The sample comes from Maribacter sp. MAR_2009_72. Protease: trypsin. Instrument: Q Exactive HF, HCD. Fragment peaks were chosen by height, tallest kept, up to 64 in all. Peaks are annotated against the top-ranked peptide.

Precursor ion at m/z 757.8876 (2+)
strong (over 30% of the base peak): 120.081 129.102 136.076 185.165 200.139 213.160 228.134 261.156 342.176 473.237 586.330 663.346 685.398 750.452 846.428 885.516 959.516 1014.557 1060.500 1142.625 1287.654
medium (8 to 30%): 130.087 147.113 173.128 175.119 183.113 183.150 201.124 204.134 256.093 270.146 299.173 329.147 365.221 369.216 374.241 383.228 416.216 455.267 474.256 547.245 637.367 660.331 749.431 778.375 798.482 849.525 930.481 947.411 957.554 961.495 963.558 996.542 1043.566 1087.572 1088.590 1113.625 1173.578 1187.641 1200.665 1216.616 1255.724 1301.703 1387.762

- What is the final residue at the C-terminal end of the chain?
  Arginine, written R.

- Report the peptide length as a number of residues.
  The peptide has 13 residues.

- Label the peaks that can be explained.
  * 175.12 = y1 +R
* 547.25 = y4 +EEN
* 660.33 = y5 +L
* 846.43 = y7 +SV
* 959.52 = y8 +I
* 1087.57 = y9 +Q
* 1216.62 = y10 +E
* 1287.65 = y11 +A
* 228.13 = b2 +NI
* 299.17 = b3 +A
* 200.14 = a2
* 329.15 = AEQ internal

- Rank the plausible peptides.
    NIAEQISVLEENR	fairly high
Another precursor seems to contribute: KSLTELEELVINK, charge 2, m/z 758.44; its peaks: y1 147.11, y2 261.16, y3 374.24, b8 930.48, b9 1043.57, b10 1142.63, y12 1387.76